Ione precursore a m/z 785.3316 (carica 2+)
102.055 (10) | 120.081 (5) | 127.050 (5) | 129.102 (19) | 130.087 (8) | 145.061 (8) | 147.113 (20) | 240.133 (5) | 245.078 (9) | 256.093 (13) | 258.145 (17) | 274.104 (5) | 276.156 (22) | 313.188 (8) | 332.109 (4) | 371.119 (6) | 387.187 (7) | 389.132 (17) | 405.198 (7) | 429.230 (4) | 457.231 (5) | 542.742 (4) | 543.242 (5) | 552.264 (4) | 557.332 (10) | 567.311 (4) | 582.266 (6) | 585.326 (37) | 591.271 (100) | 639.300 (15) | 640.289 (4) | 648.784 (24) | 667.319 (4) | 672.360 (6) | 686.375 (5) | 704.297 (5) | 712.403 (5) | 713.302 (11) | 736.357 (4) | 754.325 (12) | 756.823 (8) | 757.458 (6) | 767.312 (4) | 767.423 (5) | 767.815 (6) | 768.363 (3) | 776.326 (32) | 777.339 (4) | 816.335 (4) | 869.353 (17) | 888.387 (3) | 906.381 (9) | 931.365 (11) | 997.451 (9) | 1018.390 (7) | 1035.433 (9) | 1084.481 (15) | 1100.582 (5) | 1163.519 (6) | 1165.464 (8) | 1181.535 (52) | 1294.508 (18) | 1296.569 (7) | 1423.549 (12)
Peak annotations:
- E immonium, 102.055
- F immonium, 120.081
- b2-H2O+, 127.050
- y1-H2O+, 129.102
- y1-NH3+, 130.087
- b2+, 145.061
- y1+, 147.113
- internal-ED, 245.078
- b3-H2O+, 256.093
- y2-H2O+, 258.145
- b3+, 274.104
- y2+, 276.156
- internal-PSK, 313.188
- internal-SED, 332.109
- b4-H2O+, 371.119
- y3-H2O+, 387.187
- b4+, 389.132
- y3+, 405.198
- y9++, 542.742
- internal-PSKDD, 543.242
- y4+, 552.264
- y10-H2O++, 582.266
- y10++, 591.271
- y5+, 639.300
- y11++, 648.784
- y12-H2O++, 704.297
- y12++, 713.302
- y6+, 754.325
- y13++, 756.823
- precursor-H2O++, 776.326
- b8+, 816.335
- y7+, 869.353
- b9+, 931.365
- y8+, 997.451
- b10+, 1018.390
- y9+, 1084.481
- y10-H2O+, 1163.519
- b11+, 1165.464
- y10+, 1181.535
- b12+, 1294.508
- y11+, 1296.569
- b13+, 1423.549
Matches:
* GSEDPSKDDSFEEK - very strong, 99%
Bond coverage: 13 of 13 | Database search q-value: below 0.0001 | Protein: 2-oxoisovalerate oxidoreductase subunit alpha (vorA, Q6LXS7) | Location: 287-300

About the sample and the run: Organisms in this study: Nitratidesulfovibrio vulgaris str. Hildenborough and Methanococcus maripaludis S2. Conditions of this sample: treatment: monoculture; material: whole cells; medium: CCMA medium, anaerobic, 37 °C; time: stationary phase. enzyme=trypsin. MS2 spectra: HCD, acquired on Orbitrap Exploris 480.